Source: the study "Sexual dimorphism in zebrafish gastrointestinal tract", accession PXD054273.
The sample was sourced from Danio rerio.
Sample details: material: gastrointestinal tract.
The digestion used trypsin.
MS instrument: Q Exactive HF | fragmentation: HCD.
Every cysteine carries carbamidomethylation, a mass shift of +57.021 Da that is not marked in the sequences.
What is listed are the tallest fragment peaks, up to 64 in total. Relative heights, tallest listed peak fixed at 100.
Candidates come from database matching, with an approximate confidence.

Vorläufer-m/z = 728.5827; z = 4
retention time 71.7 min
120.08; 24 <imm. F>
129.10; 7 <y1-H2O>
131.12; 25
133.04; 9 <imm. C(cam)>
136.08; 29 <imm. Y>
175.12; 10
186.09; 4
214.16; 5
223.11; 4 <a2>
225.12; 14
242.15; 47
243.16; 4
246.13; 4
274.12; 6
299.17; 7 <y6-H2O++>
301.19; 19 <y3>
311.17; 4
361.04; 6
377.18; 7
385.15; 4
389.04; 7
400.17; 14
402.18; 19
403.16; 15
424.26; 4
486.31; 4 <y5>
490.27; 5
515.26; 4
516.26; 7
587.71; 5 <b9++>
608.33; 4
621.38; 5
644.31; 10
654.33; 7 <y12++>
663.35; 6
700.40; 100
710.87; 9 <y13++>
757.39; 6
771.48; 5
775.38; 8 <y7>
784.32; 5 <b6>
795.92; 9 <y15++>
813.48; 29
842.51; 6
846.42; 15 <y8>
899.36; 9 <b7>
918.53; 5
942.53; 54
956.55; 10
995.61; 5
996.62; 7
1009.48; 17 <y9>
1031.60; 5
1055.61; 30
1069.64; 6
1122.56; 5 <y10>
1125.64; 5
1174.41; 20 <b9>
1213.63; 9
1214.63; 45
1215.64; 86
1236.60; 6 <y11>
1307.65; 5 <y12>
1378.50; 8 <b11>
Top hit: YSDRFDDCDFGLLANLYACEGKPGK
Confidence: 99%
Molecular formula: C127H187N33O42S2
Mass error: +2.2 ppm
Explained intensity: 26%
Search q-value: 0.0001
Measured neutral mass: 2910.302 Da
Likely co-fragmented peptide: LQCLEIPILSDR (2+), giving y1 = 175.12; b2 = 242.15; y3 = 377.18; b3 = 402.18; y4 = 490.27; b4 = 515.26; b5 = 644.31; y6 = 700.40; b6 = 757.39; y7 = 813.48; y8 = 942.53; y9 = 1055.61; y10 = 1215.64